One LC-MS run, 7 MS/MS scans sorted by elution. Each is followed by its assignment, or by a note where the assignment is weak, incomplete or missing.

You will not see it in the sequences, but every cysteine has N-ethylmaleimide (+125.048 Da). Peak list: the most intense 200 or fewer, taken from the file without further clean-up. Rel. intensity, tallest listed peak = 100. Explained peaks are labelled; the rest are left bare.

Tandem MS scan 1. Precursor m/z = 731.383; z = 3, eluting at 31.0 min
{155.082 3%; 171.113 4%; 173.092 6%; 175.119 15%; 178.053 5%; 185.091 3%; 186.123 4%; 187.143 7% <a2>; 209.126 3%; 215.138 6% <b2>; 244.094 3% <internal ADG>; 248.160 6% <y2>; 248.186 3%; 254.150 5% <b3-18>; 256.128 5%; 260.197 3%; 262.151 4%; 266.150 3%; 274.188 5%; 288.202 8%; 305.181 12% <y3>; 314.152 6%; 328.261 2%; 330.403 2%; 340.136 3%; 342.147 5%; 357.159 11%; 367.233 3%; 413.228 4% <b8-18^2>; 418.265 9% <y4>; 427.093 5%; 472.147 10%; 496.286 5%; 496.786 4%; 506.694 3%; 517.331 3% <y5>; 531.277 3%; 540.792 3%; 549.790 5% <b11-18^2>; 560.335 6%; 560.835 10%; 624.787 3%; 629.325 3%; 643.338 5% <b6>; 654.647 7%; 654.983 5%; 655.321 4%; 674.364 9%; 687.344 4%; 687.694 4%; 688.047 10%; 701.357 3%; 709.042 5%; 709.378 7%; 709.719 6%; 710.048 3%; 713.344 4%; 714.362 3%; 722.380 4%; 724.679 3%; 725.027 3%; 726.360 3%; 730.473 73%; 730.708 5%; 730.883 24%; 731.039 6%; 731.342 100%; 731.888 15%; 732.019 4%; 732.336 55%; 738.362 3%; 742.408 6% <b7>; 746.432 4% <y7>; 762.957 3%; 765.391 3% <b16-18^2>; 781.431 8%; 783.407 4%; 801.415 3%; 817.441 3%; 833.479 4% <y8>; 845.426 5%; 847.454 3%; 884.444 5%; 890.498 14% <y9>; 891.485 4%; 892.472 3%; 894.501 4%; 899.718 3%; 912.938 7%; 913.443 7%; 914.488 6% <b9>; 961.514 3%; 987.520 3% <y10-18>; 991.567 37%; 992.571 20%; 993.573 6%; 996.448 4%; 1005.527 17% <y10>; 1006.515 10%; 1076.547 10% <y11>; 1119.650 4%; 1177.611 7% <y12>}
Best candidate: ITGKN(deam)QVTATTADGSTQVIGTK [tentative]; alternatively ITGKNQ(deam)VTATTADGSTQVIGTK [doubtful]
The doubt is over which residue is modified.

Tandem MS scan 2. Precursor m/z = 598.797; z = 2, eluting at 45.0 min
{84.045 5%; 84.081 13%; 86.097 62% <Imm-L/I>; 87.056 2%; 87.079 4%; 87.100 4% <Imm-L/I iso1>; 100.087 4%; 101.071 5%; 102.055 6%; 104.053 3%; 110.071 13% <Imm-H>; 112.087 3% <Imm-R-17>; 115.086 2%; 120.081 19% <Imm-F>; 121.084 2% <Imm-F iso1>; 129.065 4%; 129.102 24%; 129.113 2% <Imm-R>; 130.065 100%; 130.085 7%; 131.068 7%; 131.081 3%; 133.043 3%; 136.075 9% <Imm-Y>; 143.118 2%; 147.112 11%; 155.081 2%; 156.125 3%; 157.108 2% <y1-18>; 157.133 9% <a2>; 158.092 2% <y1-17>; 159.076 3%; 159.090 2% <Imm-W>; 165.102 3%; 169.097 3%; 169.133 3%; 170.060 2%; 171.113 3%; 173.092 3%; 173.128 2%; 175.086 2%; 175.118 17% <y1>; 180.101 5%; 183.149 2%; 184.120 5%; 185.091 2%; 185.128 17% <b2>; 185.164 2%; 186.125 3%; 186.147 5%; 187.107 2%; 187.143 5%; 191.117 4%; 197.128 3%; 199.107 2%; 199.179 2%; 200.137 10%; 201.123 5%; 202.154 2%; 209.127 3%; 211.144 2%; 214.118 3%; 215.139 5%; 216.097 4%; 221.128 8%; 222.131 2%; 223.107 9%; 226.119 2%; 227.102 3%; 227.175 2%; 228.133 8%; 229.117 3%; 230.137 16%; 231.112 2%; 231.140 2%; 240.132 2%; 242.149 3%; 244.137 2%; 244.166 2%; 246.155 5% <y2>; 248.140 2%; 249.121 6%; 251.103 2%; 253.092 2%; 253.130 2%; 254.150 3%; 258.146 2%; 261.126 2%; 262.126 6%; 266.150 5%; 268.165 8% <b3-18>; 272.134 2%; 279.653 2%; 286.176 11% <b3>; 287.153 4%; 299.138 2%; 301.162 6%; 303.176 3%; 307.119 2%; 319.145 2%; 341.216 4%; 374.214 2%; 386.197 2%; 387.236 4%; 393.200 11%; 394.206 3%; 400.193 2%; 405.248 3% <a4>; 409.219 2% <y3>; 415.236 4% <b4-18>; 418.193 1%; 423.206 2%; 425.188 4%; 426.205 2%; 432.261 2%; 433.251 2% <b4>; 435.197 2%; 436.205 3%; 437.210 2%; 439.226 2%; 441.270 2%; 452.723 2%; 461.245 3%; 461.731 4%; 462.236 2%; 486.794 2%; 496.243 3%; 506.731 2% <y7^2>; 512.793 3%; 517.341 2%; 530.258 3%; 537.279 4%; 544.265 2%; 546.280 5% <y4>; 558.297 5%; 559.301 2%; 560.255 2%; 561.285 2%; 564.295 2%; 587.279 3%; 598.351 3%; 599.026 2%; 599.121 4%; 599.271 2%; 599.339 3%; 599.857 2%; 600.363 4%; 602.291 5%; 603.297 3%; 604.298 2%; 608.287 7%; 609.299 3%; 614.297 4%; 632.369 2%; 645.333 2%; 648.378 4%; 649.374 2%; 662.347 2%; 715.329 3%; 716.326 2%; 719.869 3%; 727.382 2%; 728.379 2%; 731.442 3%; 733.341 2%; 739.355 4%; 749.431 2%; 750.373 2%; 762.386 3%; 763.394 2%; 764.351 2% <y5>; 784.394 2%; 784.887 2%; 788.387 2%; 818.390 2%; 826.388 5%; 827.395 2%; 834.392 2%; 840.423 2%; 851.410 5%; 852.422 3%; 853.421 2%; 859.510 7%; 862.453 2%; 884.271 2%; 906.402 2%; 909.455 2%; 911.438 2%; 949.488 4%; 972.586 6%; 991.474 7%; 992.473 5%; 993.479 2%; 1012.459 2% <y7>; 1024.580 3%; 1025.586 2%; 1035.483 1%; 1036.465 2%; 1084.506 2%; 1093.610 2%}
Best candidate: LATFW(diox)HYAR [tentative]

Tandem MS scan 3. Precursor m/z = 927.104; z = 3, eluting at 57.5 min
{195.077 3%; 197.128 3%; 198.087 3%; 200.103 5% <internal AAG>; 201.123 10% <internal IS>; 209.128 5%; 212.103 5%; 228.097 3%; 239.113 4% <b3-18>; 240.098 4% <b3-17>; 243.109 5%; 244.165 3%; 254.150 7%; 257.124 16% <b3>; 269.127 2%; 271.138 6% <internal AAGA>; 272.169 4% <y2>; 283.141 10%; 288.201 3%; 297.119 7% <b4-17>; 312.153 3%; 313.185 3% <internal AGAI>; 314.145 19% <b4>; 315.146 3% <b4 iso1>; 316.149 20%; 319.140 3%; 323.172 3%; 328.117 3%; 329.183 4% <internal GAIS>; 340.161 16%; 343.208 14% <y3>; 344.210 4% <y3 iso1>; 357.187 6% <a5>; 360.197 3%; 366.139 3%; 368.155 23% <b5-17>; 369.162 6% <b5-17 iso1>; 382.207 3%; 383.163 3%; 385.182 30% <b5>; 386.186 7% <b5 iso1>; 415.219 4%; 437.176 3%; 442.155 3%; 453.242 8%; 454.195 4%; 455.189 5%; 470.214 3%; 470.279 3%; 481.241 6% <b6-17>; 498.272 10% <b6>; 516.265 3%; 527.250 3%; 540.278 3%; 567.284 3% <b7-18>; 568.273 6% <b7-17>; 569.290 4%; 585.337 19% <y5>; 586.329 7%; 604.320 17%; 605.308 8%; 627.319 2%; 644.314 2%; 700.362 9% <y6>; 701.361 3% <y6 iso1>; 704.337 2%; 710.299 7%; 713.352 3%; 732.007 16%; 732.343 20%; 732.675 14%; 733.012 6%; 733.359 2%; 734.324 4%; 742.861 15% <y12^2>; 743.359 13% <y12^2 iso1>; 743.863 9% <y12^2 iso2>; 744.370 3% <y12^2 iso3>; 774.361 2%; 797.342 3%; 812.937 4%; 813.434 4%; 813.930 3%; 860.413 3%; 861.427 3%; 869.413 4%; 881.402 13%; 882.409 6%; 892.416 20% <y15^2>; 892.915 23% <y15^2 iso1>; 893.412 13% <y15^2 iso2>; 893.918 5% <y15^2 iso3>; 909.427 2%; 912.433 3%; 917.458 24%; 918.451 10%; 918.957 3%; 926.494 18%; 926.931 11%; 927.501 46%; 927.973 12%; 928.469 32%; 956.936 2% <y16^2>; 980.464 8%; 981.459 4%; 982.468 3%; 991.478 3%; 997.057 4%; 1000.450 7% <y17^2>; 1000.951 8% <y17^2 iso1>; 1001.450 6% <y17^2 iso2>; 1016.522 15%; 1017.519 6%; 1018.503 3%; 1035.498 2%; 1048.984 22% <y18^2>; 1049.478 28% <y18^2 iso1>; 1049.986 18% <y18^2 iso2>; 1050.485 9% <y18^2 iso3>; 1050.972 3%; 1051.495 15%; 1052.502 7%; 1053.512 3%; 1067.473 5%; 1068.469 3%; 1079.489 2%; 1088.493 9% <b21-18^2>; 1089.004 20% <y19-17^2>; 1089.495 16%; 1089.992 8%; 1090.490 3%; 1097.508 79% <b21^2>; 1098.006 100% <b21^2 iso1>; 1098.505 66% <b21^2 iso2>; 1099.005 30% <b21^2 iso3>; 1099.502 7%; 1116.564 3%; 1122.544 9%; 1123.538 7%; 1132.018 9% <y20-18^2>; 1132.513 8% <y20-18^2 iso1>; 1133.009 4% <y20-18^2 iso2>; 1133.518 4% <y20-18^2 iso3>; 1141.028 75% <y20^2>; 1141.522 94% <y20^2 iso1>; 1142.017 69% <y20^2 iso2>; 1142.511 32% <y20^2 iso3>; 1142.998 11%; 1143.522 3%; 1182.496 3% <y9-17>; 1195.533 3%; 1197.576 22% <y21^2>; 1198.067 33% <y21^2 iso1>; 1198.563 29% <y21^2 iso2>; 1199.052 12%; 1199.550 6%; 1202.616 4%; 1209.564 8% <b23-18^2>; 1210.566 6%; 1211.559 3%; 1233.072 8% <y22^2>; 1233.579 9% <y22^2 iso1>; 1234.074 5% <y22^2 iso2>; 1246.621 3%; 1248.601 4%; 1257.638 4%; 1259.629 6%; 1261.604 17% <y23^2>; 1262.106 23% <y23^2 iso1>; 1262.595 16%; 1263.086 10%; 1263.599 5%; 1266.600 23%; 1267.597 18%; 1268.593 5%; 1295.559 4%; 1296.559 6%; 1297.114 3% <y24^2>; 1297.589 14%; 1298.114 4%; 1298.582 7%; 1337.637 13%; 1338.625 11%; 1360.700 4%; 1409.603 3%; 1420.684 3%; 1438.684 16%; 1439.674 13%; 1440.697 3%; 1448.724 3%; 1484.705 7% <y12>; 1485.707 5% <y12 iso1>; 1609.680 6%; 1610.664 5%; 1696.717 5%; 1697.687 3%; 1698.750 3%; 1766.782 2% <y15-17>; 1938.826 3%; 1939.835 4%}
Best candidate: NAAGAISPPSEPSDAITCRDDLEAPR picked at isotope +1 [fairly confident]
Residues whose order the peaks leave open: N1-A2, S7-P8, P12-D14, A15-D20, L22-E23, P25-R26

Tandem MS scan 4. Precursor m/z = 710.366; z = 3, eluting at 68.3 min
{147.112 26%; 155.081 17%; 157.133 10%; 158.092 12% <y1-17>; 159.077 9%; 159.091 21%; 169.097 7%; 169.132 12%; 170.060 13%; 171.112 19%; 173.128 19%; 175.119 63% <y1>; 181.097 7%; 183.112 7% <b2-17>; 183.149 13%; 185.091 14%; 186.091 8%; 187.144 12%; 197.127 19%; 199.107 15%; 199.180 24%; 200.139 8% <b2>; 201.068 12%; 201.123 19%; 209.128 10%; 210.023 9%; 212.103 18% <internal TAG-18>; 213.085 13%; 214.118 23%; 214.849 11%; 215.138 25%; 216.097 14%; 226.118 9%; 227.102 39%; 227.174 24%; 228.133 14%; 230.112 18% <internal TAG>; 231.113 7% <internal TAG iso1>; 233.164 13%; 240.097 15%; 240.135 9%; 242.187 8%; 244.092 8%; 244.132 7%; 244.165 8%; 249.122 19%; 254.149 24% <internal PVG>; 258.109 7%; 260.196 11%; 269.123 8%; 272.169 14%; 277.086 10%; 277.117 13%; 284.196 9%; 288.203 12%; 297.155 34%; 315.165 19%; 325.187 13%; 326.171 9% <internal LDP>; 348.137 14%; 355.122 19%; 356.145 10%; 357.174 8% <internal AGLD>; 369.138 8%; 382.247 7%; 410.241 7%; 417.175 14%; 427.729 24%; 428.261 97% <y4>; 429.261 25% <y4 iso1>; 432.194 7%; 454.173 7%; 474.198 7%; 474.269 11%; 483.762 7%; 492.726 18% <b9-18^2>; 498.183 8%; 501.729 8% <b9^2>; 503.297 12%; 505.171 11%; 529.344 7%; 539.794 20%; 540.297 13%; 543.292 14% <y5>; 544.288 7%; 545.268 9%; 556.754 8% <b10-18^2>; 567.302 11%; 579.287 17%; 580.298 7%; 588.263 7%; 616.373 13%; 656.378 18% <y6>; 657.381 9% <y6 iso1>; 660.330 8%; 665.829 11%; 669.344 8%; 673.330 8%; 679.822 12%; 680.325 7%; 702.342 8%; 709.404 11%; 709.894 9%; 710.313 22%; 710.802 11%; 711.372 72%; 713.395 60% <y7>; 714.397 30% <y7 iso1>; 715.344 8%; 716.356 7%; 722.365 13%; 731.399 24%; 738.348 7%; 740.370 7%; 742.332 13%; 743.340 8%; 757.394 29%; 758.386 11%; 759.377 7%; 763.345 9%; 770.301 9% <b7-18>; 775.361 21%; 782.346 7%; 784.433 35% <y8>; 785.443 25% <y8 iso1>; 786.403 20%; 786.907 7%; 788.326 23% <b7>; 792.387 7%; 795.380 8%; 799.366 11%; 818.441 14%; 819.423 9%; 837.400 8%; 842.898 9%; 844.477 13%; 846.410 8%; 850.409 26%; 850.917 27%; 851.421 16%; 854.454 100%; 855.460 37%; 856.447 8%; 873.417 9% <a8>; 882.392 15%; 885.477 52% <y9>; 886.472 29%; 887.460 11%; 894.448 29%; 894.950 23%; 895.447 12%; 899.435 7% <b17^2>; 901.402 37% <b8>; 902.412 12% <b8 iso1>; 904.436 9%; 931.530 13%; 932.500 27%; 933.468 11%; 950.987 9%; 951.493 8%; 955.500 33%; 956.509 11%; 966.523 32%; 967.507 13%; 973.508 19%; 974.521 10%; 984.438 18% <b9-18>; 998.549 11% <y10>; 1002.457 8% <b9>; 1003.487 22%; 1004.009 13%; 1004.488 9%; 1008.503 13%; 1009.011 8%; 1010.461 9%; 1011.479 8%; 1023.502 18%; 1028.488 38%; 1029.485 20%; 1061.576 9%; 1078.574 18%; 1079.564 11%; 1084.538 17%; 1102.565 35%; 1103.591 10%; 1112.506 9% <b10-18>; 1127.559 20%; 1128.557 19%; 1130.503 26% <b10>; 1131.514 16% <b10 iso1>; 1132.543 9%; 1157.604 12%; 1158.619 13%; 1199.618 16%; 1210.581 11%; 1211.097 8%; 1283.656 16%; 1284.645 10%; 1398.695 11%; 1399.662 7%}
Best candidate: KACGDSTLTQITAGLDPVGR picked at isotope +1 [confident]
Residues whose order the peaks leave open: K1-A2, C3-T7, V18-G19

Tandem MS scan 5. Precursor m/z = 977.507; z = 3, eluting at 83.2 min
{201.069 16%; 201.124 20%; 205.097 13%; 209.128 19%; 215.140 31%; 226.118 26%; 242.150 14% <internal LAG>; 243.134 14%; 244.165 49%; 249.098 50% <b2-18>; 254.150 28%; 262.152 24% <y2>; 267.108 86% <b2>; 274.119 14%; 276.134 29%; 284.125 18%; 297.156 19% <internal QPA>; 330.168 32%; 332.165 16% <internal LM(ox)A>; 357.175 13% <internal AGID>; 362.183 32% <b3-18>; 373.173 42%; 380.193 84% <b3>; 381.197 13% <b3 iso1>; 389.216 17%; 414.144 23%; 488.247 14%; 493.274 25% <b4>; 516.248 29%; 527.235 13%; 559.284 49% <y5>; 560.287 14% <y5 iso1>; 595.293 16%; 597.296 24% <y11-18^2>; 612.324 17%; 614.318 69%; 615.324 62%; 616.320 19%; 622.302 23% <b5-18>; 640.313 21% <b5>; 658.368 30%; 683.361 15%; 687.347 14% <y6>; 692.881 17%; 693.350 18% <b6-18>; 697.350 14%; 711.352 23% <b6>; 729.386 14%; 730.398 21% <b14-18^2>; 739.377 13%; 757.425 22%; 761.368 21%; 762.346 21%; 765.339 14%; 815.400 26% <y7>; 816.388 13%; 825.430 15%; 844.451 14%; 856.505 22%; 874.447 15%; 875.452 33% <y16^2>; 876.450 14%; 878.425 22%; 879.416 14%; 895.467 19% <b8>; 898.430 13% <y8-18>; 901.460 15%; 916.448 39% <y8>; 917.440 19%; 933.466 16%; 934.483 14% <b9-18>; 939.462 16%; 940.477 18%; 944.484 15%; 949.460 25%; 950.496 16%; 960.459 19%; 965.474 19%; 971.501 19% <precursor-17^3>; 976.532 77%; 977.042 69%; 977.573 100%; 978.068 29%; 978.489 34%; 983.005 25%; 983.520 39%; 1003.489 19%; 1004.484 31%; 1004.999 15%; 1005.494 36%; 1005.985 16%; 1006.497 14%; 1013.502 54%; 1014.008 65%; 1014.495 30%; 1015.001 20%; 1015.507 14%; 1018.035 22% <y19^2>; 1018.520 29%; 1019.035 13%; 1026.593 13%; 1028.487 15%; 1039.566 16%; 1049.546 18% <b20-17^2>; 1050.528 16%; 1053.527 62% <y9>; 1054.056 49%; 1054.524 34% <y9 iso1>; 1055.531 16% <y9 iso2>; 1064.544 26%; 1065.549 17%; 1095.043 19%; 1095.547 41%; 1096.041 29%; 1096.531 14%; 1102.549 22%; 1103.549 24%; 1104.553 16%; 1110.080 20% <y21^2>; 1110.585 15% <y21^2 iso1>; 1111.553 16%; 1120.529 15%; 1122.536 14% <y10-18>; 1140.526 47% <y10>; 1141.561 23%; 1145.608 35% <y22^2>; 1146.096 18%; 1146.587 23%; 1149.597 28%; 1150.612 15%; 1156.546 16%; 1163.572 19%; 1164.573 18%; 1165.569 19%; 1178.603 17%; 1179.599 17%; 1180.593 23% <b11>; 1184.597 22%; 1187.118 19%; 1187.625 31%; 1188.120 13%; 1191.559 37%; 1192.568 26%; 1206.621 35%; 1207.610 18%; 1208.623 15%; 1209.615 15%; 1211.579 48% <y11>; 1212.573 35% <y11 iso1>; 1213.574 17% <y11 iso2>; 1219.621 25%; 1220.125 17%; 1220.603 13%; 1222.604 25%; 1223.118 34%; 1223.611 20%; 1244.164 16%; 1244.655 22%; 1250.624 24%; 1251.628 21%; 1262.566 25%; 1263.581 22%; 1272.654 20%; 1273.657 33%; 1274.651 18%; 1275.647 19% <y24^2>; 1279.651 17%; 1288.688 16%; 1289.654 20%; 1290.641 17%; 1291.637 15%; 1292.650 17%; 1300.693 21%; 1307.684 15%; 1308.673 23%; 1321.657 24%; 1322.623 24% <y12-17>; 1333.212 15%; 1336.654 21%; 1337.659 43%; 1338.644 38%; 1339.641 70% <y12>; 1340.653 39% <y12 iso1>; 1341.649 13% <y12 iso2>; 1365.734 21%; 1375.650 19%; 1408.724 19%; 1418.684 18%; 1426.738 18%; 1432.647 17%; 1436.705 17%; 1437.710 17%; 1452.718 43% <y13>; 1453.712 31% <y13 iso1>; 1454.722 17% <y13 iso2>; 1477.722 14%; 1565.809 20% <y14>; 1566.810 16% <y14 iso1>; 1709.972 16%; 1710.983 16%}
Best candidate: EHLLM(ox)ALAGIDALLIQASHTQQPAESR picked at isotope +1 [confident]
Residues whose order the peaks leave open: E1-H2, L7-A8, G9-D11, A12-L13, P23-E25, S26-R27

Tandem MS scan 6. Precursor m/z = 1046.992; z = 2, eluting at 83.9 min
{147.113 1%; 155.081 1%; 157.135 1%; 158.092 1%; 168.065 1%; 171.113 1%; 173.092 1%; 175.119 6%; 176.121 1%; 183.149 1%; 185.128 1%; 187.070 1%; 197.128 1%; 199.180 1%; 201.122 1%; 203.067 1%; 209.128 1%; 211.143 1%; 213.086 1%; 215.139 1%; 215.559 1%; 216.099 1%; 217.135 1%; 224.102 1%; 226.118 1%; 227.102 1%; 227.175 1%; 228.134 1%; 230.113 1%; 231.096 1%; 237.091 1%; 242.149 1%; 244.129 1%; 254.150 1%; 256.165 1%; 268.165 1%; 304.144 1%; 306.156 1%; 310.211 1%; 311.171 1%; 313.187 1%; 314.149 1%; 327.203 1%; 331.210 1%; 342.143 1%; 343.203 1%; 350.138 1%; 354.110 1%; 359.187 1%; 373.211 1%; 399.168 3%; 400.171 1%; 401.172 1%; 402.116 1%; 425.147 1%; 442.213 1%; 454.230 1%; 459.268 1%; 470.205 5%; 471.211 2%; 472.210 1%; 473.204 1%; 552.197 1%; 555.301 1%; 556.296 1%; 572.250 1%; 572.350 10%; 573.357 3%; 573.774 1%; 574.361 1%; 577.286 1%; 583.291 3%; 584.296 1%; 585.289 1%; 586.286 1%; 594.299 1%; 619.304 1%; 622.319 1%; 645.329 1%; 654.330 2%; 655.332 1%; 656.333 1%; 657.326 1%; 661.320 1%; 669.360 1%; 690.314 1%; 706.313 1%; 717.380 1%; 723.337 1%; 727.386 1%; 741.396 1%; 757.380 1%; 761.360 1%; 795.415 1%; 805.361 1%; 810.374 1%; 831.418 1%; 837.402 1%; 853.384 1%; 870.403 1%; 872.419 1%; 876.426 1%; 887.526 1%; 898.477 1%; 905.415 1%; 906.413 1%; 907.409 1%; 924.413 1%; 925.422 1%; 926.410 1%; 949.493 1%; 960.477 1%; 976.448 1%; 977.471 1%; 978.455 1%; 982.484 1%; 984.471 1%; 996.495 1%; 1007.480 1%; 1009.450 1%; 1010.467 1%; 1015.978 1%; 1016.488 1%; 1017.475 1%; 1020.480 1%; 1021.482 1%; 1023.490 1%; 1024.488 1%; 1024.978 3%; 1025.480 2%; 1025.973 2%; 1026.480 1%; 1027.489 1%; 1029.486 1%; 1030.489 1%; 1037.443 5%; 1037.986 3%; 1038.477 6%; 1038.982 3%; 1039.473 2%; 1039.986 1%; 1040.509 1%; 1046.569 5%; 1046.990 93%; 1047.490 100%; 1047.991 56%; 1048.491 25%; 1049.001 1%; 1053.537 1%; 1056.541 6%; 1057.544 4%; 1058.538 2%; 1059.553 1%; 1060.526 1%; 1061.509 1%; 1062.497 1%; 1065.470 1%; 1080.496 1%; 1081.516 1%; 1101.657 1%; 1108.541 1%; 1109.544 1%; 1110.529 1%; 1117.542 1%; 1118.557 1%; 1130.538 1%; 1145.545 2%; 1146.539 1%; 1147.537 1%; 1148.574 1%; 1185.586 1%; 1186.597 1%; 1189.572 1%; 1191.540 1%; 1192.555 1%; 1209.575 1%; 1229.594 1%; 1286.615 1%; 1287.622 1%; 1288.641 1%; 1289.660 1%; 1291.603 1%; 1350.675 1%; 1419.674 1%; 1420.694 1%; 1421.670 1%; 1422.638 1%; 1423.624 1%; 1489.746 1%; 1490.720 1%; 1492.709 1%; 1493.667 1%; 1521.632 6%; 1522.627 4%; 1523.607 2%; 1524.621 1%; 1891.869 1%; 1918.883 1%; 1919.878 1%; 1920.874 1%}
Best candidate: no peptide assigned

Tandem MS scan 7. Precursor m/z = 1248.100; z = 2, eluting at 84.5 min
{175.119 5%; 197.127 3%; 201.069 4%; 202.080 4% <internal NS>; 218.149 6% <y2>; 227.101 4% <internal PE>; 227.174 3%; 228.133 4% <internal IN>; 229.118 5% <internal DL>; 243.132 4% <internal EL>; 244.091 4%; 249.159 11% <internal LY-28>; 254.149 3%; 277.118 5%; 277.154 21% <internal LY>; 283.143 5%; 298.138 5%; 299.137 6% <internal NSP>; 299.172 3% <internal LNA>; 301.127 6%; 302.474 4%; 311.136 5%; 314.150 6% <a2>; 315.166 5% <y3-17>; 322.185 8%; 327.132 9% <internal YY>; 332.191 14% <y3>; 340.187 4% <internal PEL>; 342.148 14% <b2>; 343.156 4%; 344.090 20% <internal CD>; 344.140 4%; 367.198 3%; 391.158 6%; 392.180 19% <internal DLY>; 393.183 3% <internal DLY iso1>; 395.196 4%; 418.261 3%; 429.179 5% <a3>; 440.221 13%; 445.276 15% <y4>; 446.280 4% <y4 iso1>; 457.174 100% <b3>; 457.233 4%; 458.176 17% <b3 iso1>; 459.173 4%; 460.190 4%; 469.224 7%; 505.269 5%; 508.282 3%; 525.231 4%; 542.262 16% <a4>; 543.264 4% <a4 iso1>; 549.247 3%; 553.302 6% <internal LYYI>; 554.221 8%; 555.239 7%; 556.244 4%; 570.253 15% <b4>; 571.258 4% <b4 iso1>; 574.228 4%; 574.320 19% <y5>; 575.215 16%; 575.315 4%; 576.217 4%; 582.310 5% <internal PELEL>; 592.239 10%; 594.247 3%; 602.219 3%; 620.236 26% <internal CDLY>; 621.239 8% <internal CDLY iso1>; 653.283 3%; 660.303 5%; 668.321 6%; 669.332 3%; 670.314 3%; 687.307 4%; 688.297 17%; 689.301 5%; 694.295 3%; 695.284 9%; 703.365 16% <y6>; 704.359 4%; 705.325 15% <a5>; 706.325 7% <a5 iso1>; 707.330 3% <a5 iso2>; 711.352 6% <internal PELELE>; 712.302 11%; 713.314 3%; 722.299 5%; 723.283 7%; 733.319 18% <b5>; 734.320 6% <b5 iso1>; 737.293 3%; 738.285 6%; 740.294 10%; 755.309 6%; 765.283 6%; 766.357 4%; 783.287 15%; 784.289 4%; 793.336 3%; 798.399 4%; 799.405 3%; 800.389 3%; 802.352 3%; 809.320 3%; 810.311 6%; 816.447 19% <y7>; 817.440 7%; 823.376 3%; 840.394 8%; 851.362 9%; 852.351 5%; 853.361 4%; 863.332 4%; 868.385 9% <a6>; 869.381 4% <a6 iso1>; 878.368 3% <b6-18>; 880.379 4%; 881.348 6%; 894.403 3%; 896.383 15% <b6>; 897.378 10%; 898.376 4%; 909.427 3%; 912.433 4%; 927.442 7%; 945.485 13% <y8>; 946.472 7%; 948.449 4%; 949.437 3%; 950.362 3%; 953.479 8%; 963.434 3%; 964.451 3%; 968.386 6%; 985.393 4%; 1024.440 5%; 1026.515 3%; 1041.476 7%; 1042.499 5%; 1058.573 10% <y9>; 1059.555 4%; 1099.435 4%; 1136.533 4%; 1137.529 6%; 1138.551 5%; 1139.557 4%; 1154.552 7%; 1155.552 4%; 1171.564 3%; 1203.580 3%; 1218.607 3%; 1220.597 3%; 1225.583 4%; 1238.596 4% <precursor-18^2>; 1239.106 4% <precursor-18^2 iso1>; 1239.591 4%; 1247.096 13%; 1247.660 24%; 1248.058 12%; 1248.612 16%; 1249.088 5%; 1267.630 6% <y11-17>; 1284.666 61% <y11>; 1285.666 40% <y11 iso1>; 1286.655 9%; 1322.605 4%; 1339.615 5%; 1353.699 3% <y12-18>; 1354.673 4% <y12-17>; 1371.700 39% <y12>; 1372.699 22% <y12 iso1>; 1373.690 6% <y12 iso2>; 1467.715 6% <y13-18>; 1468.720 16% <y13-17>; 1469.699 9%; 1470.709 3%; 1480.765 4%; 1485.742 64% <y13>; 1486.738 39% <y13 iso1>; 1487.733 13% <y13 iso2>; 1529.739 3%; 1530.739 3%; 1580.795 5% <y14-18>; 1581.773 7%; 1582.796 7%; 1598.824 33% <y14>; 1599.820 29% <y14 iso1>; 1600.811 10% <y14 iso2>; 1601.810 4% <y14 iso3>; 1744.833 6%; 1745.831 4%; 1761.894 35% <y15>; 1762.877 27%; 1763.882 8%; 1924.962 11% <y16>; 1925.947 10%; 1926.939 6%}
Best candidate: LCDLYYINSPELELEELNAK picked at isotope +1 [confident]
Residues whose order the peaks leave open: L1-C2, P10-E11, A19-K20

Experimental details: Source species: Rattus norvegicus. Experimental condition: material: cardiac mitochondria; treatment: ex vivo ischemia-reperfusion; medium: hyperglycemic Krebs-Henseleit buffer. Digestion was done with trypsin. Tandem mass spectra were obtained on Q Exactive HF.